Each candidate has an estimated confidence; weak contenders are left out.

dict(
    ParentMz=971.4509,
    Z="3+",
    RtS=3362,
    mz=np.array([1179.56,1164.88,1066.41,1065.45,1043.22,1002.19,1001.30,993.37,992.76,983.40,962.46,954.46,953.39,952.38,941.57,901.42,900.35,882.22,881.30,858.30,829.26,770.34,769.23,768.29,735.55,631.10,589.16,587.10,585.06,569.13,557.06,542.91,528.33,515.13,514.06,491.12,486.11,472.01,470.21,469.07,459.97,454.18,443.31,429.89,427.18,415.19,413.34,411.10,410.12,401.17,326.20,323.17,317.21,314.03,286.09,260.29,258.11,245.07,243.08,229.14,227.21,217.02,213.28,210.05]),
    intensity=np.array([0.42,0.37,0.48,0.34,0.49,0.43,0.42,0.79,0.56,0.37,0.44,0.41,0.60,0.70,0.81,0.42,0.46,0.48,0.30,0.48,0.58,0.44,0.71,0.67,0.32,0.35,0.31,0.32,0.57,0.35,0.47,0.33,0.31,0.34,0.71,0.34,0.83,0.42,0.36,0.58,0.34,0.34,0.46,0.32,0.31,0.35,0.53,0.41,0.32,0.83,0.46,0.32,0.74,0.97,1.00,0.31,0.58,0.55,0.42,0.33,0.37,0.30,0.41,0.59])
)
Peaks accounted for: b3 = 286.09; b5 = 514.06; b6 = 585.06; y5 = 631.10; y6 = 768.29; b8 = 829.26; y7 = 881.30; y8 = 952.38; y18++ = 993.37; y9 = 1065.45; y21++ = 1164.88
Proposed sequence: N(-17.03)GMDLADEVGDETTGDMLLAIHQNIEK
Estimated probability: 0.35
Not ruled out: anything else (0.65)

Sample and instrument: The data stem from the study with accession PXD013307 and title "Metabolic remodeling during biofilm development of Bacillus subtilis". Taxonomy: Bacillus subtilis subsp. subtilis NCIB 3610 = ATCC 6051 = DSM 10. The proteins had been digested by trypsin. For these spectra the fragmentation method was HCD. Fragment masses are of low resolution, good to about 0.5 m/z.